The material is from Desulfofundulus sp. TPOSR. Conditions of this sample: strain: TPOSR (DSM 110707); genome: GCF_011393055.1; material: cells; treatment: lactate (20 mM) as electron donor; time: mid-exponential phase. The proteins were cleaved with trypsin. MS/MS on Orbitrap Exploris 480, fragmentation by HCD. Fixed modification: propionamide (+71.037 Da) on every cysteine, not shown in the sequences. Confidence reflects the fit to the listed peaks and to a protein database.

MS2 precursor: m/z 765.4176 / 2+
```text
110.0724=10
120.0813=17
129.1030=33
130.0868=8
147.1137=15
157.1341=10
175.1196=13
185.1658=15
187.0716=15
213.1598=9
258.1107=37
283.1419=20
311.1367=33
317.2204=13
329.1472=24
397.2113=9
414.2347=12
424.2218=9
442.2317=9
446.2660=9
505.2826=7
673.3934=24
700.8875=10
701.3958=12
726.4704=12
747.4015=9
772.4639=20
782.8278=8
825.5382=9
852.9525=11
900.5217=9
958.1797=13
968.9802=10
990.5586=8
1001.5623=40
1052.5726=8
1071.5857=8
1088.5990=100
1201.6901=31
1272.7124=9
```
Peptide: EGAALSTQVNLEGLK [99%]
PTMs: none; Theoretical neutral mass: 1528.8097 Da; Error: +7.2 ppm; Matched intensity: 69%; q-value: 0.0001; Source protein: 4Fe-4S dicluster domain-containing protein (SAMN02745219_00970, A0A1M6DMA9); Measured neutral mass: 1528.821 Da; Residues whose order the peaks leave open: N10-L11, G13-L14
Ions assigned:
| m/z | ion |
|---|---|
| 147.1137 | y1 |
| 317.2204 | y3 |
| 446.2660 | y4 |
| 673.3934 | y6 |
| 772.4639 | y7 |
| 900.5217 | y8 |
| 1001.5623 | y9 |
| 1088.5990 | y10 |
| 1201.6901 | y11 |
| 1272.7124 | y12 |
| 700.8875 | y14++ |
| 187.0716 | b2 |
| 258.1107 | b3 |
| 329.1472 | b4 |
| 442.2317 | b5 |
| 129.1030 | y1-H2O |
| 130.0868 | y1-NH3 |
| 1071.5857 | y10-NH3 |
| 311.1367 | b4-H2O |
| 424.2218 | b5-H2O |
| 414.2347 | a5 |